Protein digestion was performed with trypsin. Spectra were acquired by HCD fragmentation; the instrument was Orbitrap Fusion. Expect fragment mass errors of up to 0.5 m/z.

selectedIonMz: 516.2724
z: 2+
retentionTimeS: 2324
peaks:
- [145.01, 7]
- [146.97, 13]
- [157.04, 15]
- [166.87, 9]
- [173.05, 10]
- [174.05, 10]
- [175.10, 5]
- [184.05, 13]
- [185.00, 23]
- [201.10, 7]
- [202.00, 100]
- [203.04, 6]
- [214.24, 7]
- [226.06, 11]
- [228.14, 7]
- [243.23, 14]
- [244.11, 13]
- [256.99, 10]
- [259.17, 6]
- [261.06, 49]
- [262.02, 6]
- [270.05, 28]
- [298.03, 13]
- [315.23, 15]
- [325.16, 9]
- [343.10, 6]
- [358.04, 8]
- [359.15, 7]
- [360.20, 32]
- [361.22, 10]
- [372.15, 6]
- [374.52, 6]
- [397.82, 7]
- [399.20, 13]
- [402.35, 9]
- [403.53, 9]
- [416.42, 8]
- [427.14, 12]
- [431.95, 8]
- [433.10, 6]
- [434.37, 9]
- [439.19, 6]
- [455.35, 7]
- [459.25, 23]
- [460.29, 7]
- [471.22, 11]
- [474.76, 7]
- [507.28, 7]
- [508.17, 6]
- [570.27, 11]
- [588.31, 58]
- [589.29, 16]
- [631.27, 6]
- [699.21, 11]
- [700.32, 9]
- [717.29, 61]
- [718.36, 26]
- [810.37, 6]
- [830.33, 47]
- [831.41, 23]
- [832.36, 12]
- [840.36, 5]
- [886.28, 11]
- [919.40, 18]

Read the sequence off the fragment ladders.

Given a precursor m/z of 516.2724 and a charge of 2+, the neutral mass equals 1030.530 Da.

Stepping through the y ions from the C-terminus, beginning from water plus a proton (19.018):
y1 146.97: +127.95 = K/Q
y2 261.06: +114.09 = N
y3 360.20: +99.14 = V
y4 459.25: +99.05 = V
y5 588.31: +129.06 = E
y6 717.29: +128.98 = E
y7 830.33: +113.04 = L/I
Difference between MH+ and the last y ion: 201.21 = a gap, perhaps N + S

b ions read from the N-terminal end; the starting point is a proton (1.007):
b2 202.00: +200.99 = a gap, perhaps N + S
b3 315.23: +113.23 = L/I

The steps fix [gap 200.99]LEEVVN(K/Q), where a mass stands for residues that they leave open. L stands for leucine or isoleucine, which have the same mass.

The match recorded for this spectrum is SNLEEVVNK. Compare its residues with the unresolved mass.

- SN: calculated 201.075, observed 200.99
The peptide's calculated mass is 1030.529 Da.

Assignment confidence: 99%
Peak assignments:
202.00 → b2
717.29 → y6
588.31 → y5
261.06 → y2
830.33 → y7
360.20 → y3
718.36 → y6 13C
459.25 → y4
185.00 → b2-NH3
831.41 → y7 13C
589.29 → y5 13C
315.23 → b3
184.05 → b2-H2O
146.97 → y1
298.03 → b3-NH3
427.14 → b4-NH3
570.27 → y5-H2O
361.22 → y3 13C
507.28 → p-H2O^2
460.29 → y4 13C
343.10 → y3-NH3